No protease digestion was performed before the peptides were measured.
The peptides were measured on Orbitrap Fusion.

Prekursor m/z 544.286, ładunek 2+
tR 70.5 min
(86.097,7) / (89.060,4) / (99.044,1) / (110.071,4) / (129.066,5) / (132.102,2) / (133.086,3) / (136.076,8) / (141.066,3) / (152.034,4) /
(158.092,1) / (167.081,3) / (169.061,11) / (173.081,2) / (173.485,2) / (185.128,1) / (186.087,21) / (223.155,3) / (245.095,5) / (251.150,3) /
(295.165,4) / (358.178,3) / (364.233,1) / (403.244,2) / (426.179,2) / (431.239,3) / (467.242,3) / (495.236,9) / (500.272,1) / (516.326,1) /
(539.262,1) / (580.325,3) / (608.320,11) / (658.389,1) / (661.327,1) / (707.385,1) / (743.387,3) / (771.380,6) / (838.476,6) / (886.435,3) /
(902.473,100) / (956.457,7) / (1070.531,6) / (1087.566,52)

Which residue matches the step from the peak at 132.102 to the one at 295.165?
Measured gap 163.063 versus residue mass 163.063: a match to tyrosine (Y).

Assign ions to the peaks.
imm(L/I) 86.097
imm(H) 110.071
y1 132.102
imm(Y) 136.076
a2 158.092
b2-17 169.061
b2 186.087
IH-28 internal 223.155
PM(ox) internal 245.095
IH internal 251.150
y2 295.165
PM(ox)I internal 358.178
IHI internal 364.233
PM(ox)IH internal 495.236
PM(ox)IHI internal 608.320
y5 658.389
PM(ox)IHIY internal 771.380
y7-64 838.476
y7 902.473
b8 956.457

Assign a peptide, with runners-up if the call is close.
GQPM(ox)IHIYL
Probability: 99%

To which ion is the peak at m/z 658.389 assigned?
m/z 658.389 is identified as y5, representing the last 5 residues (IHIYL), charge 1+.

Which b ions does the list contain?
b2 and b8.

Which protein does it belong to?
RNA-binding protein EWS (EWSR1, Q01844), residues 394 to 402.

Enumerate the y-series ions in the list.
y1, y2, y5 and y7.